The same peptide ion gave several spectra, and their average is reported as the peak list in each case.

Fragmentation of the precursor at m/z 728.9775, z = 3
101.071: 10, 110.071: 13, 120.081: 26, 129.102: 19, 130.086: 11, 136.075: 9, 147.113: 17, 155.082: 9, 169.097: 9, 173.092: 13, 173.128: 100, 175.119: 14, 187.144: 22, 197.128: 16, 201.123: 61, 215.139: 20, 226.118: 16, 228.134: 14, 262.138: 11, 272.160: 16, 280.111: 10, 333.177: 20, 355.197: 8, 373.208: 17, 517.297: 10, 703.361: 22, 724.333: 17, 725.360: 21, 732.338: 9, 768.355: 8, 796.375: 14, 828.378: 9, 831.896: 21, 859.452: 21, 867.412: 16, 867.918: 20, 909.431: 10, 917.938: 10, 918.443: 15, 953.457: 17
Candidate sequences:
#1 INC[Carbamidomethyl]FEDPSFTADYHDPEK, 60%
Labelled peaks: 147.11 y(1), 373.21 y(3), 228.13 b(2), 129.10 y(1)-H2O, 130.09 y(1)-NH3, 355.20 y(3)-H2O, 110.07 imm H, 120.08 imm F, 136.08 imm Y

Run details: The sample comes from Escherichia coli. Precursors were fragmented using HCD.